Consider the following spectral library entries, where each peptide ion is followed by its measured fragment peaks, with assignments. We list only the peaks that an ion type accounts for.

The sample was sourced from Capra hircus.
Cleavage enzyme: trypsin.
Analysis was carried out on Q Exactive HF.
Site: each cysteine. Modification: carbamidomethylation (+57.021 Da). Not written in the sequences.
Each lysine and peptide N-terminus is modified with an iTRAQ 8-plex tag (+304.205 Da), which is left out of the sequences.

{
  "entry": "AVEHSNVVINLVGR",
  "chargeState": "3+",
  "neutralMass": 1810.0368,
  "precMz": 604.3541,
  "mzs": [110.071, 376.246, 371.212, 475.315, 770.489, 671.420, 471.749, 462.744, 414.728, 405.723, 558.337, 175.119, 228.134, 1070.635, 327.204, 983.605, 102.055, 576.361, 869.559, 202.082, 521.286, 232.140, 267.109, 447.319, 541.313, 225.098],
  "intensities": [100, 35, 27, 22, 22, 21, 19, 16, 14, 14, 13, 12, 11, 10, 9, 9, 7, 7, 7, 6, 6, 5, 4, 4, 4, 4],
  "ann": ["imm(H)", "b(1)+", "b(4)++", "b(2)+", "y(7)+", "y(6)+", "b(6)++", "b(6)-H2O++", "b(5)++", "b(5)-H2O++", "y(5)+", "y(1)+", "int(IN)", "y(10)+", "int(VIN)", "y(9)+", "imm(E)", "a(3)+", "y(8)+", "int(SN)", "b(7)++", "y(2)+", "int(EH)", "a(2)+", "y(5)-NH3+", "int(HS)"]
}
Confidence in the match: 99%

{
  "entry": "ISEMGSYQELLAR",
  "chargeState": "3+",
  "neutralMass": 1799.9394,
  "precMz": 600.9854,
  "mzs": [136.076, 104.053, 634.366, 175.119, 418.292, 472.324, 102.055, 729.423, 305.209, 359.240, 712.397, 505.324, 437.735, 246.157, 487.311, 1036.539, 101.071, 606.372, 891.450, 892.478, 616.356, 158.093, 356.212, 909.464],
  "intensities": [100, 44, 43, 42, 39, 27, 26, 23, 21, 18, 17, 16, 16, 16, 14, 14, 12, 12, 12, 11, 11, 10, 9, 9],
  "ann": ["imm(Y)", "imm(M)", "b(3)+", "y(1)+", "b(1)+", "y(4)+", "imm(E)", "y(6)+", "whole tag", "y(3)+", "y(6)-NH3+", "b(2)+", "y(7)-H2O++", "y(2)+", "b(2)-H2O+", "y(9)+", "imm(Q)", "a(3)+", "b(6)-H2O+", "y(7)+", "b(3)-H2O+", "y(1)-NH3+", "y(6)-H2O++", "b(6)+"]
}
Confidence in the match: 99%

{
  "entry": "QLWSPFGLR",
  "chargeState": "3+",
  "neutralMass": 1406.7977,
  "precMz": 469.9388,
  "mzs": [159.092, 433.267, 589.347, 492.293, 676.377, 546.349, 175.119, 217.134, 345.224, 518.355, 405.271, 302.151, 305.210, 295.177, 101.071, 158.093, 475.267, 862.453, 572.321, 328.198, 245.130, 171.113],
  "intensities": [100, 98, 40, 29, 29, 26, 24, 15, 15, 12, 11, 10, 10, 9, 9, 9, 7, 7, 7, 6, 6, 5],
  "ann": ["imm(W)", "b(1)+", "y(5)+", "y(4)+", "y(6)+", "b(2)+", "y(1)+", "int(PF-CO)", "y(3)+", "a(2)+", "a(1)+", "int(PFG)", "whole tag", "y(5)++", "imm(Q)", "y(1)-NH3+", "y(4)-NH3+", "y(7)+", "y(5)-NH3+", "y(3)-NH3+", "int(PF)", "int(GL)"]
}
Confidence in the match: 99%

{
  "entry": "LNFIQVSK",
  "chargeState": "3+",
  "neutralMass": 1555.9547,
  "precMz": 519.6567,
  "mzs": [532.336, 679.404, 418.293, 538.346, 651.408, 451.316, 101.071, 305.209, 637.411, 504.343, 792.488, 748.450, 374.235, 390.298, 920.545, 765.474],
  "intensities": [100, 57, 45, 41, 28, 26, 24, 22, 14, 10, 9, 8, 8, 7, 6, 5],
  "ann": ["b(2)+", "b(3)+", "b(1)+", "y(2)+", "a(3)+", "y(1)+", "imm(Q)", "whole tag", "y(3)+", "a(2)+", "b(4)+", "y(4)-NH3+", "y(4)-H2O++", "a(1)+", "b(5)+", "y(4)+"]
}
Confidence in the match: 99%

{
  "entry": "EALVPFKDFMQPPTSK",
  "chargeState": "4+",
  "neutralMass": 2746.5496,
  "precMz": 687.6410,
  "mzs": [618.374, 417.252, 505.287, 434.251, 717.441, 368.728, 451.316, 639.392, 833.504, 736.446, 538.345, 792.447, 590.374, 754.956, 828.493, 101.071, 104.052],
  "intensities": [100, 88, 85, 48, 45, 39, 36, 35, 35, 32, 31, 27, 19, 17, 16, 16, 15],
  "ann": ["b(3)+", "y(5)++", "b(2)+", "b(1)+", "b(4)+", "y(4)++", "y(1)+", "y(3)+", "y(5)+", "y(4)+", "y(2)+", "int(PFKD)", "a(3)+", "b(8)++", "b(9)++", "imm(Q)", "imm(M)"]
}
Confidence in the match: 99%

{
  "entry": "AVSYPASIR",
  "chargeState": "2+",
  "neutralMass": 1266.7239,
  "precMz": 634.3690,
  "mzs": [175.119, 376.246, 892.488, 526.298, 793.422, 543.326, 136.076, 256.129, 562.347, 725.408, 305.209, 544.337, 475.314, 238.120, 706.386, 169.097, 158.093],
  "intensities": [100, 96, 69, 64, 64, 55, 40, 30, 28, 28, 27, 25, 22, 22, 20, 19, 19],
  "ann": ["y(1)+", "b(1)+", "y(8)+", "y(5)-NH3+", "y(7)+", "y(5)+", "imm(Y)", "int(PAS)", "b(3)+", "b(4)+", "whole tag", "b(3)-H2O+", "b(2)+", "int(PAS-H2O)", "y(6)+", "int(PA)", "y(1)-NH3+"]
}
Confidence in the match: 99%